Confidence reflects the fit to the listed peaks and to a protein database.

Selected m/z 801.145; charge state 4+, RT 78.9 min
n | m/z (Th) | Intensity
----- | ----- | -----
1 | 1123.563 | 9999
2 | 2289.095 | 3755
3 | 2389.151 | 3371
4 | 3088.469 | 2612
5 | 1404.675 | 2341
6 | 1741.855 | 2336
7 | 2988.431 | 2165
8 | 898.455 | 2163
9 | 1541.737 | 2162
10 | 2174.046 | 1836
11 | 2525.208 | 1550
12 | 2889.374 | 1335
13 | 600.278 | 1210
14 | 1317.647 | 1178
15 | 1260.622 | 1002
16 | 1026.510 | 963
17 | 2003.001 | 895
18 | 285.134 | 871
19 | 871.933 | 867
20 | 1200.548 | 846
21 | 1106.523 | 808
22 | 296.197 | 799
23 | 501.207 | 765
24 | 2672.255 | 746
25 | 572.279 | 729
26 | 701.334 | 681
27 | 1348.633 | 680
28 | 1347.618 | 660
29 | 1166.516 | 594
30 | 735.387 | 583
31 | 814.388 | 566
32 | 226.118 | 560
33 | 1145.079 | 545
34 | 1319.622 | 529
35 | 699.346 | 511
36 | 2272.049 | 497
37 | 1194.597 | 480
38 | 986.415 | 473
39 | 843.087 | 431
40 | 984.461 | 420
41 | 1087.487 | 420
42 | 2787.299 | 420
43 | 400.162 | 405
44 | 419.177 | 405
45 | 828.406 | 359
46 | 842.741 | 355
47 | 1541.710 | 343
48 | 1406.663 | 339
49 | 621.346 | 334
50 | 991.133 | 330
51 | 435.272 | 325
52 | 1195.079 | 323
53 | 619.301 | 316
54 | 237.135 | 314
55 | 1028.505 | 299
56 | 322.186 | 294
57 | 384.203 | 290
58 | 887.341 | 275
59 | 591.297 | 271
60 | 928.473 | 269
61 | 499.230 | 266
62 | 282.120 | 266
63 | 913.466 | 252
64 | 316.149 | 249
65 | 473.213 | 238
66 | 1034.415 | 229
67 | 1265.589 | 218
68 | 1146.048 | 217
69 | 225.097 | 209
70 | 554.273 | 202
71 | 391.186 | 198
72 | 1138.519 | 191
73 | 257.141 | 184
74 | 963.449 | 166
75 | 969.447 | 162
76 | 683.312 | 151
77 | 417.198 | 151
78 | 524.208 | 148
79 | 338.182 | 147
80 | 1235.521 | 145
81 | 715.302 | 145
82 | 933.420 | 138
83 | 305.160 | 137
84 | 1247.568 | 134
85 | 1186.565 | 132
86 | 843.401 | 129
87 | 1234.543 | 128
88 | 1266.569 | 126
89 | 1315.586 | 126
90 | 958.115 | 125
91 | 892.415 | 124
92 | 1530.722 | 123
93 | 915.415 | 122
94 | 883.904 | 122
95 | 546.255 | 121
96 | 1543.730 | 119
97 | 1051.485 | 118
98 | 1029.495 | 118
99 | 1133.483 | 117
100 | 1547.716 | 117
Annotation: 322.186 [y2+], 435.272 [y3+], 621.346 [y4+], 735.387 [y5+], 898.455 [y6+], 1026.510 [y7+], 1123.563 [y8+], 1260.622 [y9+], 1317.647 [y10+], 1404.675 [y11+], 1541.737 [y12+], 1741.855 [y14+], 2174.046 [y18+], 2289.095 [y19+], 2525.208 [y21+], 2672.255 [y22+], 2787.299 [y23+], 963.449 [y24+++], 3088.469 [y26+], 913.466 [b8+], 1028.505 [b9+], 1200.548 [b11+], 1347.618 [b12+], 1547.716 [b14+], 305.160 [y2-NH3+], 1106.523 [y8-NH3+], 2272.049 [y19-NH3+], 296.197 [b3-H2O+], 1319.622 [a12+], 225.097 [internal HS], 226.118 [internal PQ], 237.135 [internal HV], 257.141 [internal FH-CO], 282.120 [internal HSG], 285.134 [internal FH], 316.149 [internal VTD], 338.182 [internal SLH], 384.203 [internal FHV], 400.162 [internal DFH], 417.198 [internal TVTD], 419.177 [internal HSGH], 499.230 [internal DFHV], 501.207 [internal TDFH], 1348.633 [b12+ M+1]
Best candidate: ITVTDFHVDGDFISLHSGHPQYNWLFR (0.99)
Modifications: none
Calculated monoisotopic mass: 3200.5468 Da
Share of listed intensity explained: 66%
Bond coverage: 22 of 26
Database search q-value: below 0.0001
Protein match: Copper acquisition factor BIM1-like domain-containing protein (SMACR_08026, A0A8S8ZWC9)
Taxon: Sordaria macrospora

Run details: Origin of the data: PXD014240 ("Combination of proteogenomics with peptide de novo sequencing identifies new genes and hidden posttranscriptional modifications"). Source organism: Sordaria macrospora. Sample details: strain: R19027 (wild type); genotype: wild type; genome: PRJNA391581; material: mycelium; time: 7 days; medium: BMM liquid medium; method: trypsin digestion, pH 8. Digestion of the proteins employed trypsin.